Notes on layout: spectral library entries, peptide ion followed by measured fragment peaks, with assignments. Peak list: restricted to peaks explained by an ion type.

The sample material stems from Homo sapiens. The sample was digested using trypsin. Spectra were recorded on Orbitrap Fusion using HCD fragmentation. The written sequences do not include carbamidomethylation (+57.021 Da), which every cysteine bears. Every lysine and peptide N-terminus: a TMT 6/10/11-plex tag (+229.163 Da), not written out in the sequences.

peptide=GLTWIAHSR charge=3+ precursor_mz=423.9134
159.091(72) [immonium W]; 175.119(34) [y(1)]; 200.109(9) [y(3)++]; 230.170(100) [whole tag]; 235.626(6) [y(4)++]; 262.151(11) [y(2)]; 287.189(14) [b(1)]; 382.186(5) [y(3)-NH3];
399.208(19) [y(3)]; 400.274(38) [b(2)]; 453.219(9) [y(4)-NH3]; 470.245(57) [y(4)]; 483.311(12) [b(3)-H2O]; 501.323(54) [b(3)]; 583.335(19) [y(5)]; 659.409(17) [a(4)];
687.403(16) [b(4)]
Assignment confidence: firm, 99%

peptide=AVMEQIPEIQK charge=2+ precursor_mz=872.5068
199.107(3) [int. PE-CO]; 227.102(8) [int. PE]; 230.169(100) [whole tag]; 258.107(3) [int. EQ]; 273.211(18) [a(1)]; 301.206(43) [b(1)]; 340.186(6) [int. IPE]; 372.282(11) [a(2)];
376.274(41) [y(1)]; 389.148(5) [int. MEQ]; 400.274(35) [b(2)]; 468.244(4) [int. EQIP]; 487.310(4) [y(2)-NH3]; 503.321(5) [a(3)]; 504.332(22) [y(2)]; 531.315(20) [b(3)];
617.416(17) [y(3)]; 632.362(9) [a(4)]; 660.356(37) [b(4)]; 746.453(3) [y(4)]; 760.421(22) [a(5)]; 788.415(86) [b(5)]; 826.479(3) [y(5)-NH3]; 843.511(100) [y(5)];
863.986(4) [precursor-NH3++]; 901.498(40) [b(6)]; 956.596(12) [y(6)]; 1067.634(4) [y(7)-NH3]; 1084.651(5) [y(7)]; 1127.596(9) [b(8)]; 1213.691(6) [y(8)]; 1240.676(5) [b(9)];
1344.732(8) [y(9)]; 1443.811(4) [y(10)]
Assignment confidence: firm, 99%

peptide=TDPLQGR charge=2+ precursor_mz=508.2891
158.092(12) [y(1)-NH3]; 175.118(32) [y(1)]; 183.148(4) [int. PL-CO]; 186.087(2) [int. QG]; 211.144(3) [int. PL]; 215.114(3) [y(2)-NH3]; 230.170(25) [whole tag]; 232.140(4) [y(2)];
303.221(3) [a(1)]; 331.215(6) [b(1)]; 339.201(5) [int. PLQ]; 343.171(5) [y(3)-NH3]; 360.195(3) [y(3)]; 428.232(2) [b(2)-H2O]; 446.243(67) [b(2)]; 499.279(3) [precursor-H2O++];
543.296(12) [b(3)]; 553.308(7) [y(5)-NH3]; 570.334(100) [y(5)]; 628.386(7) [a(4)]; 656.379(12) [b(4)]; 685.361(2) [y(6)]; 756.445(2) [a(5)]; 784.441(3) [b(5)];
841.464(4) [b(6)]
Assignment confidence: firm, 99%

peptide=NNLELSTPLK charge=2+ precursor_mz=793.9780
230.169(100) [whole tag]; 344.211(2) [b(1)]; 359.250(2) [y(1)-NH3]; 376.274(66) [y(1)]; 458.253(3) [b(2)]; 586.412(6) [y(3)]; 700.382(5) [b(4)]; 813.467(2) [b(5)]
Assignment confidence: firm, 99%

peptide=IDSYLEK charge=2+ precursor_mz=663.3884
136.075(6) [immonium Y]; 230.169(100) [whole tag]; 315.258(17) [a(1)]; 343.253(15) [b(1)]; 376.274(34) [y(1)]; 458.279(36) [b(2)]; 487.301(2) [y(2)-H2O]; 505.317(15) [y(2)];
517.315(4) [a(3)]; 545.312(14) [b(3)]; 618.402(12) [y(3)]; 654.381(2) [precursor-H2O++]; 680.376(10) [a(4)]; 690.358(2) [b(4)-H2O]; 708.375(17) [b(4)]; 781.462(7) [y(4)];
793.458(3) [a(5)]; 821.458(12) [b(5)]; 850.485(2) [y(5)-H2O]; 868.494(19) [y(5)]; 950.494(14) [b(6)]; 966.494(2) [y(6)-NH3]; 983.522(18) [y(6)]
Assignment confidence: firm, 99%